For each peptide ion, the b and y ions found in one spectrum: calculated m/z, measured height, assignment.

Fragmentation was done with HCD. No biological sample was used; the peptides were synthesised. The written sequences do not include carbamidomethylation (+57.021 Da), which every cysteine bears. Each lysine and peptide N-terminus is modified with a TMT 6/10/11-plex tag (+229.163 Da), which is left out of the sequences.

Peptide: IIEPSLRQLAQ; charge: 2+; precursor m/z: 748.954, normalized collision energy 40
147.076=22 y1
218.114=15 y2
331.198=1 y3
343.254=100 b1
456.338=35 b2
459.256=2 y4
519.829=18 b7^2
583.858=5 b8^2
585.381=50 b3
615.357=3 y5
640.400=4 b9^2
675.919=5 b10^2
682.434=2 b4
728.441=3 y6
769.466=16 b5
815.473=2 y7
882.550=8 b6
912.526=45 y8
1038.651=1 b7
1041.569=9 y9
1154.653=20 y10
1166.709=1 b8

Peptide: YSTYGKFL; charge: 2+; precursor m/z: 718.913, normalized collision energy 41
393.234=100 b1
480.266=100 b2
579.832=27 b6^2
581.313=96 b3
636.428=33 y3
693.450=80 y4
744.377=47 b4
801.398=58 b5
856.513=46 y5
957.561=25 y6
1044.593=63 y7

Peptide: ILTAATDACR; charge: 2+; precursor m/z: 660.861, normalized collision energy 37
175.119=59 y1
335.150=5 y2
343.254=62 b1
406.187=100 y3
456.338=33 b2
521.214=5 y4
557.386=19 b3
622.261=4 y5
628.423=25 b4
693.298=10 y6
699.460=22 b5
764.336=14 y7
800.508=6 b6
865.383=26 y8
915.535=42 b7
978.467=43 y9
986.572=13 b8

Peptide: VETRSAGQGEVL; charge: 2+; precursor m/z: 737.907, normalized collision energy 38
132.102=4 y1
231.170=12 y2
329.239=15 b1
437.253=3 b6^2
458.281=18 b2
465.764=4 b7^2
529.793=7 b8^2
558.304=11 b9^2
559.329=4 b3
602.314=2 y6
622.825=100 b10^2
672.359=24 b11^2
673.352=7 y7
715.430=3 b4
760.384=1 y8
802.462=1 b5
916.485=2 y9
930.521=2 b7
1017.532=13 y10
1058.579=3 b8
1115.601=2 b9
1146.575=9 y11
1244.643=8 b10

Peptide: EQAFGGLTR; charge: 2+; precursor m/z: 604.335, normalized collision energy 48
175.119=100 y1
276.167=13 y2
359.213=65 b1
389.251=4 y3
446.272=6 y4
487.271=87 b2
503.294=12 y5
558.308=82 b3
650.362=9 y6
705.377=16 b4
721.399=10 y7
762.398=28 b5
819.420=32 b6
849.458=11 y8

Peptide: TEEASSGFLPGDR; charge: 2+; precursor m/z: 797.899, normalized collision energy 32
175.119=100 y1
331.218=25 b1
444.220=50 y4
460.260=25 b2
557.304=8 y5
589.303=33 b3
660.340=17 b4
747.372=17 b5
761.394=8 y7
834.404=8 b6
848.426=8 y8
891.426=33 b7
935.458=17 y9
1006.495=25 y10
1038.494=58 b8
1135.538=17 y11
1151.578=50 b9
1264.580=17 y12
1420.679=25 b12

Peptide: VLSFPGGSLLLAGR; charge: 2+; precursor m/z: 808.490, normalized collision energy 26
175.119=12 y1
232.140=5 y2
303.178=5 y3
329.239=87 b1
416.262=6 y4
442.323=56 b2
470.782=2 y10^2
529.355=46 b3
642.430=2 y6
676.423=78 b4
729.462=2 y7
773.476=3 b5
786.483=3 y8
830.497=3 b6
940.557=100 y10
974.551=4 b8
1087.626=27 y11
1174.658=39 y12
1287.742=52 y13
1313.803=4 b11
1384.840=3 b12
1441.862=5 b13

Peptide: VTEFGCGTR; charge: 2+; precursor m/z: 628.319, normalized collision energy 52
175.119=100 y1
276.167=16 y2
329.239=64 b1
333.188=15 y3
430.286=38 b2
493.219=8 y4
550.240=16 y5
559.329=95 b3
697.309=11 y6
706.397=11 b4
763.419=11 b5
927.399=7 y8

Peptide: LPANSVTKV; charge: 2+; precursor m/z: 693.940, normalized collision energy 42
343.254=100 b1
440.307=5 b2
475.344=22 y2
511.344=6 b3
576.392=42 y3
625.387=7 b4
635.400=1 b8^2
675.460=10 y4
712.419=8 b5
762.492=11 y5
811.488=4 b6
876.535=9 y6
912.535=2 b7
947.572=7 y7
1044.625=38 y8